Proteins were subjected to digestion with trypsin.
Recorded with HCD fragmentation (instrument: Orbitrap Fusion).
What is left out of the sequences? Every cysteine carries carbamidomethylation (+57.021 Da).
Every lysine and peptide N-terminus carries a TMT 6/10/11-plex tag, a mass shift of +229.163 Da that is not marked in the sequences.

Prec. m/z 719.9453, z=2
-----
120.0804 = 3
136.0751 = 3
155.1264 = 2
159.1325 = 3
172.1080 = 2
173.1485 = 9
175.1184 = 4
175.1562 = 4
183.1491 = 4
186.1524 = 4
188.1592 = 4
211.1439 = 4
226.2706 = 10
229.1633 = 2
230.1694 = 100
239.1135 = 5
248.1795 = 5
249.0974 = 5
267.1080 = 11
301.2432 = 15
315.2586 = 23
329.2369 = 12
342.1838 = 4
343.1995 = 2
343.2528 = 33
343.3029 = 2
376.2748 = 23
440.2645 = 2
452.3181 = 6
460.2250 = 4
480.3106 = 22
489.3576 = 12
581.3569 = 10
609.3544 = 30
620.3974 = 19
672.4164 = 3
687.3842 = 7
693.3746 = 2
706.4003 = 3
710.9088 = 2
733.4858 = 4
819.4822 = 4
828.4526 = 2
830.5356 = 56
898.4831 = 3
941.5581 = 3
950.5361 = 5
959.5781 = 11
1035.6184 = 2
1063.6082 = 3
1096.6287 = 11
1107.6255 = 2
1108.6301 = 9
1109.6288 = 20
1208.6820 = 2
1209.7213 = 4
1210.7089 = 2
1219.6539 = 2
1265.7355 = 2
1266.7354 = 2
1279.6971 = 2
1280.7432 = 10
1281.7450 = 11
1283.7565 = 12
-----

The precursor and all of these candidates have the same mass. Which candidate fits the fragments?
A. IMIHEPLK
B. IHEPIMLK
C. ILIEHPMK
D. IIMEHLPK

Choice B, IHEPIMLK.

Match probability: 99%
Peaks accounted for:
  183.1491 PI-CO internal
  211.1439 PI internal
  230.1694 intact tag
  239.1135 HE-CO internal
  249.0974 HE-H2O internal
  267.1080 HE internal
  315.2586 a1
  342.1838 PIM internal
  343.2528 b1
  376.2748 y1
  452.3181 a2
  480.3106 b2
  489.3576 y2
  581.3569 a3
  609.3544 b3
  620.3974 y3
  706.4003 b4
  733.4858 y4
  819.4822 b5
  830.5356 y5
  941.5581 y6-H2O
  950.5361 b6
  959.5781 y6
  1035.6184 a7
  1063.6082 b7
  1096.6287 y7